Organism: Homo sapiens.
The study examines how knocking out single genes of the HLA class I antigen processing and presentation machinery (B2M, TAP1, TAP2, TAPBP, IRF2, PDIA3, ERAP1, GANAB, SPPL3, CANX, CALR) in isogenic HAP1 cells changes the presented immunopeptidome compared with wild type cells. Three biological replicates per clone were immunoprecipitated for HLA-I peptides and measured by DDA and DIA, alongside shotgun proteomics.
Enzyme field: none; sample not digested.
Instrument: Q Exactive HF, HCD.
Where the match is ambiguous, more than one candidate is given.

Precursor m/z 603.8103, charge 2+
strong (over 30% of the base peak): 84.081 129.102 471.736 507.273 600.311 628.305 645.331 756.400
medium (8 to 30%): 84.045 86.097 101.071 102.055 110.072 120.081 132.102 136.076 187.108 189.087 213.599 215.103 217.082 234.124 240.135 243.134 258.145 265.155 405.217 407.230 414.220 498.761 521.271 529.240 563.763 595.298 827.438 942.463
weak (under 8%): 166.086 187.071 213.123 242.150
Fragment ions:
- y1+ +F, 166.086
- y2+ +V, 265.155
- b4+, 529.240
- b5+ +V, 628.305
- b6+ +K, 756.400
- b7+ +A, 827.438
- b7++, 414.220
- b8+ +D, 942.463
- b8++, 471.736
- b9++ +V, 521.271
- b7-H2O++, 405.217
- a5+, 600.311
- precursor-NH3++, 595.298
- internal AD, 187.071
- internal DV-CO, 187.108
- internal DV, 215.103
- Imm-E-H2O, 84.045
- Imm-K-NH3, 84.081
- Imm-E, 102.055
- Imm-F, 120.081
First choice: REENVKADVF [99%]
PTMs: none
Molecular formula: C52H83N15O18
Calculated monoisotopic mass: 1205.6041 Da
Precursor error: +1.7 ppm
Share of listed intensity explained: 56%
Backbone bonds with an ion: 6 of 9
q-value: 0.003
Neutral mass: 1205.606 Da